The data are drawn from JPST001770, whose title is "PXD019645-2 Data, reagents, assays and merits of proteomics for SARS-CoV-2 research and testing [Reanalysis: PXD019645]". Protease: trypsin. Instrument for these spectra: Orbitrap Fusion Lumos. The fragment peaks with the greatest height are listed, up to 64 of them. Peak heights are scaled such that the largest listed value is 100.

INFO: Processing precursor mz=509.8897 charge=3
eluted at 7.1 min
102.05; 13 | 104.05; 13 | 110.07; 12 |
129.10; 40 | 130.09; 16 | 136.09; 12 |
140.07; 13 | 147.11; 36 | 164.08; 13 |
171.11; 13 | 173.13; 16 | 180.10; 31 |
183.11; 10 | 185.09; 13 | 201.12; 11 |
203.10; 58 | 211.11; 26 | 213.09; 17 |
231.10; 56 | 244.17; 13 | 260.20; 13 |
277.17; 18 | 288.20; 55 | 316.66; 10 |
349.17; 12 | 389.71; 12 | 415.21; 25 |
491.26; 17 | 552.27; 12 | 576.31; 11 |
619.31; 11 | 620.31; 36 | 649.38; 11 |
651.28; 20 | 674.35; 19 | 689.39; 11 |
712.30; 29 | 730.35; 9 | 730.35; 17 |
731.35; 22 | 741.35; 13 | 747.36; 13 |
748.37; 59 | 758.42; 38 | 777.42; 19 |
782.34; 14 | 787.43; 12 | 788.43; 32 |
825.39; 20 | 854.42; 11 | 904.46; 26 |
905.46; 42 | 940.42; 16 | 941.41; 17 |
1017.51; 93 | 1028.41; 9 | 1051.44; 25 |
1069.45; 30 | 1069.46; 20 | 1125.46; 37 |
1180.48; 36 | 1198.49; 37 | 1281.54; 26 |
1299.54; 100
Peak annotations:
m/z 147.11: y1+ +K
m/z 415.21: y3+ +HM
m/z 552.27: y4+ +H
m/z 712.30: y5+ +C[+57.0215]
m/z 825.39: y6+ +L
m/z 940.42: y7+ +D
m/z 1069.46: y8+ +E
m/z 1198.49: y9+ +E
m/z 1299.54: y10+ +T
m/z 129.10: y1-H2O+
m/z 130.09: y1-NH3+
m/z 1051.44: y8-H2O+
m/z 1180.48: y9-H2O+
m/z 1281.54: y10-H2O+
m/z 211.11: b2-H2O+
m/z 102.05: a1+
m/z 201.12: a2+
m/z 104.05: immonium M
m/z 110.07: immonium H
Interpretation: [+42.0106]-SVTEEDLC[+57.0215]HHMK
Estimated confidence: confident
Modified residues: acetylation on the N-terminus and carbamidomethylation on C8 | Chemical formula: C62H98N18O23S2 | Precursor mass error: -1.4 ppm | Intensity explained: 33% | Backbone bonds with an ion: 9 of 11 | Measured neutral mass: 1526.647 Da